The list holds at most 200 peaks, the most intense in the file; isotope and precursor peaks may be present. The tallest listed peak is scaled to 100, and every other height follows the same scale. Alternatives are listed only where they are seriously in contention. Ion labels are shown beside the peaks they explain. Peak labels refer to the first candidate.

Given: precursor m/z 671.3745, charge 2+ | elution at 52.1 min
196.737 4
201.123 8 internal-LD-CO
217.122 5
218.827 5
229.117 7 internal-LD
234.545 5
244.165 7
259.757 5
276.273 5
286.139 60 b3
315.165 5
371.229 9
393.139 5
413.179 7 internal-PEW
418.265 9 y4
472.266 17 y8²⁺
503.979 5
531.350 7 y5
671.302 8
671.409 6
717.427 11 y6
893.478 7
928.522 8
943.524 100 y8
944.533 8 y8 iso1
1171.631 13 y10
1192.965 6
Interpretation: GLDLPEWLTGIK
Confidence: very strong
Molecular formula: C63H100N14O18; Calculated monoisotopic mass: 1340.7340 Da; Bond coverage: 6 of 11; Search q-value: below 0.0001; Organism: Chaetomium thermophilum; Stretches of unproven order: G1-L2, P5-E6, T9-K12

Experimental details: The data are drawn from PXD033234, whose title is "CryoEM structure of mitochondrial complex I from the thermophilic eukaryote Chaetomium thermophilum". Taxon: Thermochaetoides thermophila. Conditions of this sample: material: purified mitochondrial complex I. Peptides were produced with trypsin as the protease. Tandem mass spectra were obtained on Orbitrap Fusion Lumos by means of HCD fragmentation.